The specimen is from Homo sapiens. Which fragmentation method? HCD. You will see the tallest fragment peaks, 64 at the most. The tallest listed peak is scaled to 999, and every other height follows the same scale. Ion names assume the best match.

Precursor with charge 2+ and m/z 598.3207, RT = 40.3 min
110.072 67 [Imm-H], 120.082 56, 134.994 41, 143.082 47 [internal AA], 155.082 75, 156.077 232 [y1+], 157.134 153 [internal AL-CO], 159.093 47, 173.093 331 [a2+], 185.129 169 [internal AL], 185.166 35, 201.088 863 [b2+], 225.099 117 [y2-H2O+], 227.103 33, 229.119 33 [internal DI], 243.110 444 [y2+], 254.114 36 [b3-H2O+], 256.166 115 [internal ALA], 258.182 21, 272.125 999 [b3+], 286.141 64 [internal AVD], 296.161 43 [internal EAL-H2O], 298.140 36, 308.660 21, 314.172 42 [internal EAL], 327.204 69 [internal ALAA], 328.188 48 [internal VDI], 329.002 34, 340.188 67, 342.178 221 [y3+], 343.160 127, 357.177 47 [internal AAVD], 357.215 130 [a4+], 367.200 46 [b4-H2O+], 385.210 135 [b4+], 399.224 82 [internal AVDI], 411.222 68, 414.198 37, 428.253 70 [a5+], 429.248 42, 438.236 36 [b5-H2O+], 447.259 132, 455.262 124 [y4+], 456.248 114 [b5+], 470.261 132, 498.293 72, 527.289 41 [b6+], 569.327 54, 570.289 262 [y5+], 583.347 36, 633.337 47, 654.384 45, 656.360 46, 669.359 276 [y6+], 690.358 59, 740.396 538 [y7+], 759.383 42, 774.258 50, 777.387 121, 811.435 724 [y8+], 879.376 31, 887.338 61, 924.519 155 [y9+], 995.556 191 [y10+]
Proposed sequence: AEALAAVDIVSH
Probability: 0.99
PTMs: none | Theoretical neutral mass: 1194.6245 Da | Bond coverage: 10 of 11 | Protein match: POU domain, class 4, transcription factor 3 (POU4F3, Q15319) | Organism: Homo sapiens | Measured neutral mass: 1194.627 Da | Stretches of unproven order: A1-E2